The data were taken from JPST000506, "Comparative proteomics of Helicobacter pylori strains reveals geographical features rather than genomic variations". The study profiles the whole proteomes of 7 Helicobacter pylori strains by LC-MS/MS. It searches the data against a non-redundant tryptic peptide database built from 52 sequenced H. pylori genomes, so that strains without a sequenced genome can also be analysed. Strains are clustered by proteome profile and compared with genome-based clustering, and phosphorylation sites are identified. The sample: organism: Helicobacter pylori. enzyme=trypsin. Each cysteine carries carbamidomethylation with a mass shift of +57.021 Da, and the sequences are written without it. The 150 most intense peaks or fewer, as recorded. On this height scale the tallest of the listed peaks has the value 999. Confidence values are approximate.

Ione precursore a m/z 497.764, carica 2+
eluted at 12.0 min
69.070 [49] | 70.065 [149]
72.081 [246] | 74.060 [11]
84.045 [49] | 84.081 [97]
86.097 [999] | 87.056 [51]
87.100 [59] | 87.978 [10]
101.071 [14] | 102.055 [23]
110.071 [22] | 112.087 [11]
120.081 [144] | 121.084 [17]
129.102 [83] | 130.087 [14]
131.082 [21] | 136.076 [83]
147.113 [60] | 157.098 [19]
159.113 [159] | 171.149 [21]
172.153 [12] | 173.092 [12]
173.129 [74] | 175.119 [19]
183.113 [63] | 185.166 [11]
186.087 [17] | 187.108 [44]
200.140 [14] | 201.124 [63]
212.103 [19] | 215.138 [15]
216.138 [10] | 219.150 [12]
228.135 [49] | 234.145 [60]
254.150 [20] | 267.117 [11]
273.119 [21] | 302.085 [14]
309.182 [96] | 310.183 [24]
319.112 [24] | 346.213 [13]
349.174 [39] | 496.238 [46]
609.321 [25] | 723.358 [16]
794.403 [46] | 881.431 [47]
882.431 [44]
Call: ISANLFDSK
Estimated probability: 99%
Other possibilities: none
Mods: none
Formula: C44H71N11O15
Theoretical neutral mass: 993.5131 Da
Intensity explained: 63%
Bonds covered: 7 of 8
Residues whose order the peaks leave open: L5-F6
What each peak is:
* 147.113 = y1
* 234.145 = y2
* 349.174 = y3
* 609.321 = y5
* 723.358 = y6
* 794.403 = y7
* 881.431 = y8
* 201.124 = b2
* 129.102 = y1-H2O
* 130.087 = y1-NH3
* 216.138 = y2-H2O
* 183.113 = b2-H2O
* 254.150 = b3-H2O
* 173.129 = a2
* 186.087 = int. AN
* 200.140 = int. NL-CO
* 228.135 = int. NL
* 273.119 = int. SAN
* 84.081 = immonium K-NH3
* 86.097 = immonium L/I
* 87.056 = immonium N
* 120.081 = immonium F
* 87.100 = immonium L/I isotope
* 121.084 = immonium F isotope
* 882.431 = y8 isotope